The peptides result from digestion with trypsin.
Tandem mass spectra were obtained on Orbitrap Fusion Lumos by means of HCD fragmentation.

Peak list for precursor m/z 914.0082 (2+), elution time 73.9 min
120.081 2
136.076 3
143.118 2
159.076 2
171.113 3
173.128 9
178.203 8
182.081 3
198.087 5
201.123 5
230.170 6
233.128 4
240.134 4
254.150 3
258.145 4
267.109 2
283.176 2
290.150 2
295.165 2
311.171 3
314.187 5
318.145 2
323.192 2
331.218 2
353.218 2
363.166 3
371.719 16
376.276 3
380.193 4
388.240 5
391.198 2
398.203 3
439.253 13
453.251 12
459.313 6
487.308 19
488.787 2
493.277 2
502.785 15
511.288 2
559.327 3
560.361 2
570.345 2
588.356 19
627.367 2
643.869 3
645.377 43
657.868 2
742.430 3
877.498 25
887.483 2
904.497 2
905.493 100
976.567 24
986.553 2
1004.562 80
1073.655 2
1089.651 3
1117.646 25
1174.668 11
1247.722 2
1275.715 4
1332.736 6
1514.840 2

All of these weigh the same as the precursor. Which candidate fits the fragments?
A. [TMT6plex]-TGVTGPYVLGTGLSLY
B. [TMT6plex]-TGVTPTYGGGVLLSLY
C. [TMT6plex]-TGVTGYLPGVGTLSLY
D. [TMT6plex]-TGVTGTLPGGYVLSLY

[TMT6plex]-TGVTGPYVLGTGLSLY, option A.

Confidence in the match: very strong, 99%
Explained peaks: 136.076 (Imm-Y) | 143.118 (internal-LG-CO) | 159.076 (internal-TG) | 171.113 (internal-LG) | 173.128 (internal-VT-CO) | 182.081 (y1) | 201.123 (internal-VT) | 230.170 (whole tag) | 240.134 (internal-GVT-H2O) | 258.145 (internal-GVT) | 295.165 (y2) | 318.145 (internal-GPY) | 331.218 (b1) | 388.240 (b2) | 459.313 (a3) | 487.308 (b3) | 560.361 (a4) | 570.345 (b4-H2O) | 588.356 (b4) | 627.367 (b5-H2O) | 645.377 (b5) | 742.430 (b6) | 877.498 (a7) | 887.483 (b7-H2O) | 905.493 (b7) | 976.567 (a8) | 986.553 (b8-H2O) | 1004.562 (b8) | 1089.651 (a9) | 1117.646 (b9) | 1174.668 (b10) | 1247.722 (a11) | 1275.715 (b11) | 1332.736 (b12) | 1514.840 (b14-H2O)